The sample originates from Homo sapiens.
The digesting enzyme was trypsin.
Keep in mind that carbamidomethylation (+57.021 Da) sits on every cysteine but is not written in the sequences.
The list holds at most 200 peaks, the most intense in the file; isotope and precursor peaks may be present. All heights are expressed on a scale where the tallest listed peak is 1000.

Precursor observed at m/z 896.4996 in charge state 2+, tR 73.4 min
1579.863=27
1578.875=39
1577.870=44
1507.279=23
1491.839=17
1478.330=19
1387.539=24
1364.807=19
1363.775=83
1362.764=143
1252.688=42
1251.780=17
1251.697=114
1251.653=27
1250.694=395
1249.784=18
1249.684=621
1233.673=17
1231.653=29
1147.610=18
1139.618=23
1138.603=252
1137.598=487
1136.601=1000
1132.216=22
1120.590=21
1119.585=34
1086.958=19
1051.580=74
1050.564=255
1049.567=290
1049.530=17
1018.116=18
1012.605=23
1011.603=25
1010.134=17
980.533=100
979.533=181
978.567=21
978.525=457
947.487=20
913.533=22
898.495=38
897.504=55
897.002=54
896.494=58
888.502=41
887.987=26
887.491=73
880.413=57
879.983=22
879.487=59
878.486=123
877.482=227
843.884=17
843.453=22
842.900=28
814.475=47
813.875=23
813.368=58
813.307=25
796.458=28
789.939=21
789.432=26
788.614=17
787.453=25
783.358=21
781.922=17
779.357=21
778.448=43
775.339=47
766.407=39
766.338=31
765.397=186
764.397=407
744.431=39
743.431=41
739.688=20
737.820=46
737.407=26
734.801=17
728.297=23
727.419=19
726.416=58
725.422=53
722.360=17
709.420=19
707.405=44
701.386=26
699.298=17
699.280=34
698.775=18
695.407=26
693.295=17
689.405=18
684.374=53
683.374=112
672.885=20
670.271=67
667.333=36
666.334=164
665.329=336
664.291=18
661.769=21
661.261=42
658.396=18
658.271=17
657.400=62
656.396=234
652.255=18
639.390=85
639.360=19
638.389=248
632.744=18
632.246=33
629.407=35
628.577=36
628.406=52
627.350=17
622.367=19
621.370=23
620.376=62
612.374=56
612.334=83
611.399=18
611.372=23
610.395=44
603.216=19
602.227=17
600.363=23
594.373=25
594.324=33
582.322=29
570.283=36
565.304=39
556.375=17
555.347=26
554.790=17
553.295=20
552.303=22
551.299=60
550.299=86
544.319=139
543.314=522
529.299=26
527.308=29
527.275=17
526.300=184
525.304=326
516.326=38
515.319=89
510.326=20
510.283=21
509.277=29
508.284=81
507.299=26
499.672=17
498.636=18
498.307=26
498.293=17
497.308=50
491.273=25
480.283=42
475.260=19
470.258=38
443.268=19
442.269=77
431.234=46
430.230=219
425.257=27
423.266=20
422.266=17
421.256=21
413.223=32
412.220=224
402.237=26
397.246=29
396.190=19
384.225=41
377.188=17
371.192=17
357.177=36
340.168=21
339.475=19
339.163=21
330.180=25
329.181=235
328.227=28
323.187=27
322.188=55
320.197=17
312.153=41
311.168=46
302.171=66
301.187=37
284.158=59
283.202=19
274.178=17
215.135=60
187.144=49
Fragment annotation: a2 at 187.144; a3 at 274.178; b3-H2O at 284.158; b3 at 302.171; y2 at 322.188; ISQ internal at 329.181; a4 at 402.237; b4-H2O at 412.220; b4-H2O isotope at 413.223; y3 at 421.256; b4 at 430.230; b4 isotope at 431.234; ISQL internal at 442.269; ISQL internal isotope at 443.268; a5 at 515.319; a5 isotope at 516.326; b5-H2O at 525.304; b5 at 543.314; b5 isotope at 544.319; y4 at 550.299; y4 isotope at 551.299; y4 2nd isotope at 552.303; a6 at 628.406; a6 isotope at 629.407; b6-H2O at 638.389; b6-H2O isotope at 639.390; b6 at 656.396; b6 isotope at 657.400; y5 at 665.329; y5 isotope at 666.334; y5 2nd isotope at 667.333; y12-H2O 2+ at 672.885; b7-H2O at 725.422; y13-NH3 2+ at 737.407; b7 at 743.431; b7 isotope at 744.431; y6 at 764.397; y6 isotope at 765.397; y6 2nd isotope at 766.407; y14 2+ at 789.432; y14 2+ isotope at 789.939; b8-H2O at 796.458; b8 at 814.475; y7 at 877.482; y7 isotope at 878.486; y7 2nd isotope at 879.487; precursor-H2O 2+ at 887.491; precursor-H2O 2+ isotope at 887.987; precursor 2+ at 896.494; precursor 2+ isotope at 897.002; precursor 2+ 2nd isotope at 897.504; b9-NH3 at 898.495; y8 at 978.525; y8 isotope at 979.533; y8 2nd isotope at 980.533; y9 at 1049.567; y9 isotope at 1050.564; y10-NH3 at 1119.585; y10-NH3 isotope at 1120.590; y10 at 1136.601; y10 isotope at 1137.598; y10 2nd isotope at 1138.603; y11 at 1249.684; y11 isotope at 1250.694; y11 2nd isotope at 1251.697; y12 at 1362.764; y12 isotope at 1363.775; y14 at 1577.870; y14 isotope at 1578.875
Candidates:
- TISQLLSATLVDEVFR [99%]
Modifications: none
Elemental formula: C80H134N20O26
Precursor mass error: +3.8 ppm
Bonds covered: 13 of 15
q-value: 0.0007
Protein: Replication protein A 32 kDa subunit (RPA2, P15927)
Position in protein: 50-65
Species: Homo sapiens